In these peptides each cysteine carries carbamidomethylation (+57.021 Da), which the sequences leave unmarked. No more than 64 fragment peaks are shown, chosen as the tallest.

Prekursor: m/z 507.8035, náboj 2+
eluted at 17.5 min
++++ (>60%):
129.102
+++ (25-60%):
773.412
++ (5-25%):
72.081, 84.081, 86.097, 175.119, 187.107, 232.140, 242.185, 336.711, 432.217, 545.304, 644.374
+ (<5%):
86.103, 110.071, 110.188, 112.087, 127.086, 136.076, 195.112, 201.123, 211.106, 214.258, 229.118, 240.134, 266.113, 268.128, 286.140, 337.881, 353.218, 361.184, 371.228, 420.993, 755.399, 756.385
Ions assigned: [(175.119, "y1+ +R"), (232.140, "y2+ +G"), (361.184, "y3+ +E"), (432.217, "y4+ +A"), (545.304, "y5+ +I"), (644.374, "y6+ +V"), (773.412, "y7+ +E"), (242.185, "b2+ +LK"), (371.228, "b3+ +E"), (755.399, "y7-H2O+"), (756.385, "y7-NH3+"), (353.218, "b3-H2O+"), (201.123, "int(EV-CO)"), (211.106, "int(EV-H2O)"), (229.118, "int(EV)"), (72.081, "Imm-V"), (84.081, "Imm-K-NH3"), (86.097, "Imm-L/I"), (112.087, "Imm-R-NH3")]
Candidate peptides:
  LKEVIAEGR	99%
Chemical formula: C44H79N13O14; Monoisotopic mass: 1013.5869 Da; Matched intensity: 57%; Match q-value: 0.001; Precursor neutral mass: 1013.592 Da; Order taken from the database: L1-K2

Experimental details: Sample from Hyphomicrobium sp. MC8b. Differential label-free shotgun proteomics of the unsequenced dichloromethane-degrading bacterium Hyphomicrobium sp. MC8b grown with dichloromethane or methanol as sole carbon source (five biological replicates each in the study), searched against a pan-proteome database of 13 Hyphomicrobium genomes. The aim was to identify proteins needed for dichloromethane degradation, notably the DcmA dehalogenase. Sample conditions: strain: MC8b; material: cells; medium: mineral minimal medium; time: exponential phase; genome: PRJEB40967. The enzyme used for digestion was trypsin. Acquired on Q Exactive HF.